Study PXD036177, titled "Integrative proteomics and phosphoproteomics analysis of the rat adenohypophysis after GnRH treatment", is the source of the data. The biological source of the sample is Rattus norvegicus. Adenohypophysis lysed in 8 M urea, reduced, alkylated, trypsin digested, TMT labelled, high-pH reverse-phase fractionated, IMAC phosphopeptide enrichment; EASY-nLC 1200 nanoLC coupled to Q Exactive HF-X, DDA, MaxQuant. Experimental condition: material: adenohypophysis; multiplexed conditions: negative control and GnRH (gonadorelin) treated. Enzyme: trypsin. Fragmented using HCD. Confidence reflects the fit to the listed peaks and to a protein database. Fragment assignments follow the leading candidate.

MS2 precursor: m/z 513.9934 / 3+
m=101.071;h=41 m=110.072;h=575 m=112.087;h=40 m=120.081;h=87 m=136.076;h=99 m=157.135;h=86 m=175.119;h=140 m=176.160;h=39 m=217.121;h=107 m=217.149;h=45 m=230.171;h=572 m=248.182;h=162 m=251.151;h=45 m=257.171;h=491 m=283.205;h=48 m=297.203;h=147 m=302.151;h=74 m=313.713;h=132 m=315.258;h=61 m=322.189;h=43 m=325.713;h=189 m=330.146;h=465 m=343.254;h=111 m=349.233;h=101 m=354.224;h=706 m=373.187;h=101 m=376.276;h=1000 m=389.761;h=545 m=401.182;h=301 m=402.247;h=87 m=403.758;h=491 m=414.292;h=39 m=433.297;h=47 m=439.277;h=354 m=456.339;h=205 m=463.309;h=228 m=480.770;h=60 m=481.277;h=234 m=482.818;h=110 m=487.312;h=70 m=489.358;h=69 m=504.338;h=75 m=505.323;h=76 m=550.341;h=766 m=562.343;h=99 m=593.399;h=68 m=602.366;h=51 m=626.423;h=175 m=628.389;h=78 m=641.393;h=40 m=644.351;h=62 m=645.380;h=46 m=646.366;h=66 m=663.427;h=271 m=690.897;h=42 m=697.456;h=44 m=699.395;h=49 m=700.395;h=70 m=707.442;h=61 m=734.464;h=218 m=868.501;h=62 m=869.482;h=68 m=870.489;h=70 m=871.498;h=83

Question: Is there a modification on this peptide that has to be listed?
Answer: Yes: a TMT 6/10/11-plex tag on the N-terminus and a TMT 6/10/11-plex tag on K11.

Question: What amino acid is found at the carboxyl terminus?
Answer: Lysine (K)

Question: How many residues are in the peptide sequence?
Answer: 11 amino acid residues.

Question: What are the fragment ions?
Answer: y1 +K[+229.1629] at 376.276, y2 +S at 463.309, y3 +S at 550.341, y4 +I at 663.427, y5 +A at 734.464, b1 +[+229.1629]-L at 343.254, b2 +L at 456.339, b3 +H at 593.399, b3^2+ at 297.203, b4^2+ +G at 325.713, b5 +G at 707.442, b5^2+ at 354.224, b6^2+ +V at 403.758, b7^2+ +A at 439.277, a1 at 315.258, int. LH at 251.151, imm H at 110.072, whole tag at 230.171

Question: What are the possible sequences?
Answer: [+229.1629]-LLHGGVAISSK[+229.1629] - very strong

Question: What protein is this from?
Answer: Phosphatidylinositol 4-kinase beta (Pi4kb, O08561), residues 61 to 71.

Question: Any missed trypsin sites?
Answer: None present.

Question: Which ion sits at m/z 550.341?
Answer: The identity of the m/z 550.341 peak is y3: the last 3 residues (SSK), charge 1+.

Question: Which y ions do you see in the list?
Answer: y1, y2, y3, y4 and y5.